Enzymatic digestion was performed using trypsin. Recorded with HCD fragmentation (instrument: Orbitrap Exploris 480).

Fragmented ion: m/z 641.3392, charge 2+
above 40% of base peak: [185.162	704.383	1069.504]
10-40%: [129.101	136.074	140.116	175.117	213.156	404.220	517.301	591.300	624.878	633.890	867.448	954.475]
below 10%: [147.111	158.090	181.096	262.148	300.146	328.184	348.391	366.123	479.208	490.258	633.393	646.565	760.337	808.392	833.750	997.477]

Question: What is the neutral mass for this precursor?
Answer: Subtract 1.00728 from the m/z and multiply the result by 2: 1280.664 Da.

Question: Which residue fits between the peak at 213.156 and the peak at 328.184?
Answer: The difference is 115.028, which corresponds to aspartate (D), residue mass 115.027.

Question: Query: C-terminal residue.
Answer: Arginine (R).

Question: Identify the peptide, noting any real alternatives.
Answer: LVDSYLTEVSR
Confidence: firm

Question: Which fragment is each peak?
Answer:
Y immonium	136.074
y1-NH3	158.090
y1	175.117
a2	185.162
b2	213.156
y2	262.148
b3	328.184
int DSY	366.123
int DSYL	479.208
y4	490.258
y5	591.300
y6	704.383
y7	867.448
y8	954.475
y9	1069.504

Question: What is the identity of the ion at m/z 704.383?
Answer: What appears at m/z 704.383 is y6, namely the last 6 residues (LTEVSR), charge 1+.

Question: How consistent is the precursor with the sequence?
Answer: The mass error is +2.0 ppm, as the calculated m/z is 641.3379.

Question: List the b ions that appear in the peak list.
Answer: b2 and b3.